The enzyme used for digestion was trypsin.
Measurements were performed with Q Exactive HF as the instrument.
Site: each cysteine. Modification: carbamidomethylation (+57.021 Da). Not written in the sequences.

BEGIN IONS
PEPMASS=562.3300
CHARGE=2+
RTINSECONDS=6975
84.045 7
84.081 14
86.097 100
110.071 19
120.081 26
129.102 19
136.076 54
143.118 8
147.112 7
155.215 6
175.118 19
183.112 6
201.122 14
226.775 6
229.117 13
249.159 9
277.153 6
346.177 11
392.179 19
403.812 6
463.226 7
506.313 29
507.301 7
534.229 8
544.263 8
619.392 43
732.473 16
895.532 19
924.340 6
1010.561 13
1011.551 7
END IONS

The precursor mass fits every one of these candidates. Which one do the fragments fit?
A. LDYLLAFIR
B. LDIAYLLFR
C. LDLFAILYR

Select A (LDYLLAFIR).

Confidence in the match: very strong, 99%
Matched peaks: immonium L/I 86.097 | immonium Y 136.076 | y5 619.392 | immonium F 120.081 | y1 175.118 | b3 392.179 | y7 895.532 | y6 732.473 | a2 201.122 | y8 1010.561 | b2 229.117 | internal YL-CO 249.159 | internal YL 277.153